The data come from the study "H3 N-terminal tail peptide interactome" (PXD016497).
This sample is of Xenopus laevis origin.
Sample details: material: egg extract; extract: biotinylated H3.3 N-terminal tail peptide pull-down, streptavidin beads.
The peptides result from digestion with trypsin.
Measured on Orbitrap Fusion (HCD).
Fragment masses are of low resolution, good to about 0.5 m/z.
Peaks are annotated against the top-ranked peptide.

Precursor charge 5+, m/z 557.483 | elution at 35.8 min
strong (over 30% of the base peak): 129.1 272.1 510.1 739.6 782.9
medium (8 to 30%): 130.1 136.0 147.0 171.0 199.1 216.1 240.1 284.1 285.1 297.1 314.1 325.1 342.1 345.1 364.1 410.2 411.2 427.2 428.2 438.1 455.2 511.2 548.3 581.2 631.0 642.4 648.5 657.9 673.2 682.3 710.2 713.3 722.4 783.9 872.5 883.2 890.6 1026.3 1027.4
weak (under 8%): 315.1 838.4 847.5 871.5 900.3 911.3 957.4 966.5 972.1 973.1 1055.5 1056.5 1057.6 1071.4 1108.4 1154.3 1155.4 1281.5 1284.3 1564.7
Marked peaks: 129.1 y1-H2O, 782.9 y14²⁺, 510.1 y4, 739.6 y20³⁺, 284.1 y2, 136.0 immonium Y, 438.1 b5-NH3, 342.1 b4, 325.1 b4-NH3, 171.0 b2, 147.0 y1, 427.2 a5, 455.2 b5, 648.5 y17³⁺, 682.3 y6, 511.2 y4 M+1, 581.2 y5, 1026.3 y9, 642.4 y11²⁺ or y17-H2O³⁺, 890.6 y16²⁺, 314.1 a4, 972.1 y17²⁺, 1154.3 y10, 911.3 y8, 1155.4 y10 M+1, 1564.7 y14, 1108.4 y20²⁺
Possible peptides:
1. LGNGLLSGEYSKPALEKDNDTAPEHK [0.99]
Modifications: none
Chemical formula: C120H191N33O43
Theoretical neutral mass: 2782.3774 Da
Explained intensity: 49%
Backbone bonds with an ion: 15 of 25
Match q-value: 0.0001
Measured neutral mass: 2782.379 Da
Stretches of unproven order: L1-G2, N3-G4, S7-E9, S11-K12, P13-E16, N19-D20, P23-E24